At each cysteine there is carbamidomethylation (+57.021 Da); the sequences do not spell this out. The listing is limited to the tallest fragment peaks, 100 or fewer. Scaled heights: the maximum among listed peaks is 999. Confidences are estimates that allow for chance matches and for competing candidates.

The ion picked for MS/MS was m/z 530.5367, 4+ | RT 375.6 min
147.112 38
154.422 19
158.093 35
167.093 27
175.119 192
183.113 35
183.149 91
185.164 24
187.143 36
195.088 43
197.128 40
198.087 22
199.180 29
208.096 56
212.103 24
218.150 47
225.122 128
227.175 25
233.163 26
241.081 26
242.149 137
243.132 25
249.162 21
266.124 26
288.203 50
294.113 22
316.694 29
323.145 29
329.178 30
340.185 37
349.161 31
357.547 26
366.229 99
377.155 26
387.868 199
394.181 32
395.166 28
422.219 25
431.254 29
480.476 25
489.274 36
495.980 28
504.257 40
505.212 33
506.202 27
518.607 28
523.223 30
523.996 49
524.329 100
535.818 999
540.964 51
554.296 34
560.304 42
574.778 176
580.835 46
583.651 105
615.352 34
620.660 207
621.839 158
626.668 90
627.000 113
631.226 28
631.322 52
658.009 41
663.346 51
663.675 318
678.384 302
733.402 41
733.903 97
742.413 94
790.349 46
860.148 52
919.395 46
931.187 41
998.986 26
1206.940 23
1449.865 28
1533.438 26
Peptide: LQEAGHQIGDPLEVSTLRR (prob. 0.99)
Formula: C90H151N29O30; Explained intensity: 53%; Backbone bonds with an ion: 10 of 18; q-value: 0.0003; Measured neutral mass: 2118.118 Da; Stretches of unproven order: L1-Q2, A4-G5, G9-D10, P11-E13, S15-R18
Fragment matches:
- 158.093: y1-NH3
- 167.093: int. GH-CO
- 175.119: y1
- 195.088: int. GH
- 225.122: b2-NH3
- 242.149: b2
- 243.132: int. LE
- 266.124: int. HQ
- 316.694: y5(2+)
- 323.145: int. GHQ
- 340.185: int. PLE
- 357.547: y9(3+)
- 366.229: y6(2+)
- 394.181: int. AGHQ
- 395.166: int. EAGH
- 535.818: y9(2+)
- 540.964: y14(3+)
- 583.651: y16(3+)
- 615.352: y5-NH3
- 621.839: y11(2+)
- 626.668: y17(3+)
- 627.000: y17(3+) isotope
- 678.384: y12(2+)
- 733.402: y13-H2O(2+)
- 733.903: y13-NH3(2+)
- 742.413: y13(2+)

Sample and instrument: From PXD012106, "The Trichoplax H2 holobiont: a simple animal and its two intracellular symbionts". The material is from Trichoplax sp. H2. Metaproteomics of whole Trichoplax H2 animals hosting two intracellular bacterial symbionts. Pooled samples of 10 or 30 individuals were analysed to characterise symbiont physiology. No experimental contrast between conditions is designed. Conditions of this sample: material: whole animals. Proteins were subjected to digestion with trypsin. The measurements used Q Exactive as the mass spectrometer and HCD for fragmentation.